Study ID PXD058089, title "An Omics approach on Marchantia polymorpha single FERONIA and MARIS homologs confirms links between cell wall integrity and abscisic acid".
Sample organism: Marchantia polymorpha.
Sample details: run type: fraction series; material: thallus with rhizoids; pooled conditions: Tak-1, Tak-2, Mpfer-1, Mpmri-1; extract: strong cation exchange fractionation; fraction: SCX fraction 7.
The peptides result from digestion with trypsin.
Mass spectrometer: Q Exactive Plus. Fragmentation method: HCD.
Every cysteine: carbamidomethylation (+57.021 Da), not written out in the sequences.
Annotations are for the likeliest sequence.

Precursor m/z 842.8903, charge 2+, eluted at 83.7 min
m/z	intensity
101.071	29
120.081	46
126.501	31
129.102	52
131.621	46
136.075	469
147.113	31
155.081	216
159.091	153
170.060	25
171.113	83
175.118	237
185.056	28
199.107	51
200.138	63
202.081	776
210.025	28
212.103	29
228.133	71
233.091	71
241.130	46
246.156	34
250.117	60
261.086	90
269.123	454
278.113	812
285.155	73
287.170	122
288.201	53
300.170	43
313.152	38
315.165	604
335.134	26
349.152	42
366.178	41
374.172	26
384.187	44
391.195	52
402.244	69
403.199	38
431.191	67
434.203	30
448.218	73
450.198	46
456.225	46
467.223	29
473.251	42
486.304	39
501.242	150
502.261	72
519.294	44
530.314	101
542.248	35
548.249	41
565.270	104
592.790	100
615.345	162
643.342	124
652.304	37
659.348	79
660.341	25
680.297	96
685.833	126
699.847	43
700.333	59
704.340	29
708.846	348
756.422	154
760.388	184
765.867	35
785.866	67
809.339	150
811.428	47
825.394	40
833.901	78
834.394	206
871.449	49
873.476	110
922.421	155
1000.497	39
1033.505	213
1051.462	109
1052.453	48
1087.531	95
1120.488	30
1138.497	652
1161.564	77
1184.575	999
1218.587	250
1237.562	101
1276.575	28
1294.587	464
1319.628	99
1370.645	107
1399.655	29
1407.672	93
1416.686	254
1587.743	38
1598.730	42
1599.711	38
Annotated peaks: 175.118 -> y1 +R; 246.156 -> y2 +A; 565.270 -> y4 +W[Dioxidation]T; 680.297 -> y5 +D; 809.339 -> y6 +E; 922.421 -> y7 +L; 1051.462 -> y8 +E; 1138.497 -> y9 +S; 1237.562 -> y10 +V; 1294.587 -> y11 +G; 1407.672 -> y12 +I; 704.340 -> y12++; 278.113 -> b2 +YN; 391.195 -> b3 +I; 448.218 -> b4 +G; 548.249 -> y4-NH3; 1120.488 -> y9-H2O; 1276.575 -> y11-H2O; 261.086 -> b2-NH3; 374.172 -> b3-NH3; 431.191 -> b4-NH3; 250.117 -> a2; 285.155 -> NIG internal; 136.075 -> imm(Y); 159.091 -> imm(W)
ID: YNIGVSELEDW[Dioxidation]TAR (probable)
Chemical formula: C73H109N19O27
Precursor error: -4.7 ppm
Share of listed intensity explained: 34%
Bonds covered: 11 of 13
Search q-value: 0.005
Species: Marchantia polymorpha
Measured neutral mass: 1683.766 Da